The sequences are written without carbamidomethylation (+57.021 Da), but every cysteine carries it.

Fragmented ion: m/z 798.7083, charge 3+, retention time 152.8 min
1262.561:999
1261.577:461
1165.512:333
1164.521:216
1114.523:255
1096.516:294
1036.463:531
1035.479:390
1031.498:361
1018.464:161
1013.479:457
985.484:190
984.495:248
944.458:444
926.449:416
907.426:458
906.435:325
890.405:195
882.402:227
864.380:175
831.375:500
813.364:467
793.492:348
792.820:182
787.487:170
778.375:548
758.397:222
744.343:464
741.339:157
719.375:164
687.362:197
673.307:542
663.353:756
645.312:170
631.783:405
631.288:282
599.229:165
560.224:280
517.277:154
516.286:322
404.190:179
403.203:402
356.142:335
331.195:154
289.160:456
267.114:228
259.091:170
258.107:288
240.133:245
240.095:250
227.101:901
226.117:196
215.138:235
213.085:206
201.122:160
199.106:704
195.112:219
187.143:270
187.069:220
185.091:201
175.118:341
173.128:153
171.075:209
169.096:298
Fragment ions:
175.118: y1
289.160: y2
403.203: y3
516.286: y4
663.353: y5
778.375: y6
906.435: y7
1035.479: y8
1164.521: y9
1261.577: y10
631.288: y10^2
560.224: b5
673.307: b6
744.343: b7
831.375: b8
944.458: b9
1031.498: b10
813.364: b8-H2O
926.449: b9-H2O
1013.479: b10-H2O
1114.523: b11-H2O
267.114: a2
645.312: a6
173.128: int SI-CO
199.106: int TP
201.122: int SI
227.101: int PE
240.095: int EQ-H2O
258.107: int EQ
259.091: int EE
356.142: int PEE
599.229: int PEEQD
Possible sequences:
  MYGAHLASISTPEEQDFINNR via the M+1 peak (prob. 75%)
  MYGAHLASISTPEEQ(+0.98)DFINNR (prob. 15%)

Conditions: Species listed for the study: Macaca mulatta and Rattus norvegicus. Conditions of this sample: material: dorsolateral prefrontal cortex; time: 15.5 years of age; age group: young; extract: heat-stable fraction, TiO2 phosphopeptide enrichment. The protease used was trypsin. Instrument used: Q Exactive.